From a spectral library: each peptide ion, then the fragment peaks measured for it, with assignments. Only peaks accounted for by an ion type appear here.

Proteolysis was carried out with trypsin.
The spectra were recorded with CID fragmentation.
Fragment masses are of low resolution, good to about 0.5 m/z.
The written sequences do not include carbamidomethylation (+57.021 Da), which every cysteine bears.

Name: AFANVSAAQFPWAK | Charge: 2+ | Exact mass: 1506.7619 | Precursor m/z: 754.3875
m/e,Abundance,annotation
501.25,697,y(4)
503.15,240,b(5)
590.32,183,b(6)
645.47,287,y(12)++
648.33,265,y(5)
719.08,143,y(13)++
745.20,327,parent-H2O++
776.41,168,y(6)
847.45,299,y(7)
918.38,255,y(8)
1005.45,999,y(9)
1006.43,359,y(9) iso1
1007.48,501,b(10)
1008.39,210,b(10) iso1
1361.65,207,b(13)
Match confidence: 0.99

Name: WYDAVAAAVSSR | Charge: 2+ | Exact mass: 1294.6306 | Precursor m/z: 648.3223
m/e,Abundance,annotation
448.15,161,y(4)
502.24,150,y(5)-NH3
590.31,478,y(6)
638.90,999,parent-H2O++
661.39,889,y(7)
760.44,302,y(8)
831.40,183,y(9)
946.49,403,y(10)
1034.46,160,b(10)
Match confidence: 0.99